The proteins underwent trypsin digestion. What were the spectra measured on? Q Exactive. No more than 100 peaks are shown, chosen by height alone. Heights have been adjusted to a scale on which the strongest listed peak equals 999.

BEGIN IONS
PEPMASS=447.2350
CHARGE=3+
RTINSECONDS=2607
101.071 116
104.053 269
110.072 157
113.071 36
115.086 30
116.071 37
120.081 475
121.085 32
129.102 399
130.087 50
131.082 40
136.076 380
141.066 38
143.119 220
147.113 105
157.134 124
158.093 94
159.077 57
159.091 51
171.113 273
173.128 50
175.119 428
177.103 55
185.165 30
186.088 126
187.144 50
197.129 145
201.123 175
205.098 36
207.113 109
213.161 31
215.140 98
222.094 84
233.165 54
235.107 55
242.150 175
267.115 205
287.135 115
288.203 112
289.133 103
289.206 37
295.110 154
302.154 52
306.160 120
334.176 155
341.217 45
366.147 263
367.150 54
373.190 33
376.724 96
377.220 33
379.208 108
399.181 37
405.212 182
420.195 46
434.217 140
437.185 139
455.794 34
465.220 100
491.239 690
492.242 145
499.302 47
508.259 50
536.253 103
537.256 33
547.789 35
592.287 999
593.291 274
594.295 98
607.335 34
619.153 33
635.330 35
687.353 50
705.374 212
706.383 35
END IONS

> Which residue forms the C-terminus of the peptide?
Arginine (R).

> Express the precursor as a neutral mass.
1338.683 Da, from (m/z − 1.00728) × 3.

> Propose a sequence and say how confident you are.
MYAVAVITGQMR 0.99

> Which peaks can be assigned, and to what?
y1 = 175.12; y2 = 306.16; y3 = 434.22; y4 = 491.24; y5 = 592.29; y6 = 705.37; b2 = 295.11; b3 = 366.15; b4 = 465.22; b5 = 536.25; y1-NH3 = 158.09; y2-NH3 = 289.13; y6-H2O = 687.35; a2 = 267.12; a5 = 508.26; int(TG-CO) = 131.08; int(TG-H2O) = 141.07; int(AV-CO) = 143.12; int(TG) = 159.08; int(AV) = 171.11; int(VI-CO) = 185.17; int(GQ) = 186.09; int(IT-CO) = 187.14; int(IT-H2O) = 197.13; int(YA-CO) = 207.11; int(VI) = 213.16; int(IT) = 215.14; int(YA) = 235.11; int(AVA) = 242.15; int(TGQ) = 287.14; int(YAV) = 334.18; int(AVAV) = 341.22; int(YAVA) = 405.21; imm(Q) = 101.07; imm(M) = 104.05; imm(Y) = 136.08; b3 iso1 = 367.15; y4 iso1 = 492.24; b5 iso1 = 537.26; y5 iso1 = 593.29; y5 iso2 = 594.30; y6 iso1 = 706.38

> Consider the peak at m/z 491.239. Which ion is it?
The ion y4 accounts for m/z 491.239: the last 4 residues (GQMR), charge 1+.

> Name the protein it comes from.
Prostaglandin E synthase (Ptges, Q9JM51), residues 28 to 39.

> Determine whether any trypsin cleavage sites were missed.
Count: 0.

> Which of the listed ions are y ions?
y1, y2, y3, y4, y5 and y6.